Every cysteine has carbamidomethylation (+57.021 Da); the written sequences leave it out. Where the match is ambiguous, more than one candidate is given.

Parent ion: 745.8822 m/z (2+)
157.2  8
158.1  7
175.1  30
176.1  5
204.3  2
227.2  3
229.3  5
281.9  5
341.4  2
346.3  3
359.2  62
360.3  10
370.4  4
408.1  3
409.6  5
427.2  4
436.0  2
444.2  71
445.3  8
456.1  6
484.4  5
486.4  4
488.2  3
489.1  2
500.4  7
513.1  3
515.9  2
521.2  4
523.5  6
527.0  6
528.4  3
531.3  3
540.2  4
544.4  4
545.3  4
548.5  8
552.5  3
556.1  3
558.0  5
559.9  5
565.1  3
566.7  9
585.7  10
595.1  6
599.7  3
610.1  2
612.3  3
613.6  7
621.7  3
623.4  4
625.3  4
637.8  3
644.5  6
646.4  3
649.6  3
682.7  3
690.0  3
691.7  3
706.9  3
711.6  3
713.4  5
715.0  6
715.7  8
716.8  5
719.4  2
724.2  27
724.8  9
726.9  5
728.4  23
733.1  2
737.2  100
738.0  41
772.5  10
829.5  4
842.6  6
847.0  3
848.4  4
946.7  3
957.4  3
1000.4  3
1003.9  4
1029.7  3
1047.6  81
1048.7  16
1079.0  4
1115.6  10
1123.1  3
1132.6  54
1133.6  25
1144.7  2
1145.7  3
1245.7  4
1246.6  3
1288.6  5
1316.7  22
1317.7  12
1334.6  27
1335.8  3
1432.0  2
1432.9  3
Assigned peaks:
* 175.1 = y(1)
* 359.2 = y(3)
* 719.4 = y(7)
* 1047.6 = y(10)
* 1334.6 = y(13)
* 444.2 = b(4)
* 545.3 = b(5)
* 772.5 = b(7)
* 1132.6 = b(11)
* 566.7 = b(11)^2
* 1245.7 = b(12)
* 1316.7 = b(13)
* 157.2 = y(1)-H2O
* 1145.7 = y(11)-NH3
* 427.2 = b(4)-NH3
* 1000.4 = b(10)-NH3
* 1115.6 = b(11)-NH3
* 1288.6 = a(13)
* 737.2 = precursor-H2O^2
* 445.3 = b(4)+i
* 1048.7 = y(10)+i
* 1133.6 = b(11)+i
* 1246.6 = b(12)+i
* 1317.7 = b(13)+i
* 1335.8 = y(13)+i
Peptide call: RTADTVQGSTDLAR
Assignment confidence: 0.99
Also possible: none found
Mods: none
Chemical formula: C59H103N21O24
Calculated mass: 1489.7485 Da
Share of listed intensity explained: 59%
Observed mass: 1489.750 Da
Residues whose order the peaks leave open: T2-D4, V6-Q7, G8-D11

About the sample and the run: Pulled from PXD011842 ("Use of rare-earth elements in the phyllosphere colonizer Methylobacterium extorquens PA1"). The sample comes from Methylorubrum extorquens PA1. The sample: strain: PA1; material: bacterial cells. Digestion: trypsin. Measured on Orbitrap Fusion (HCD). Fragment m/z values are accurate only to about 0.5.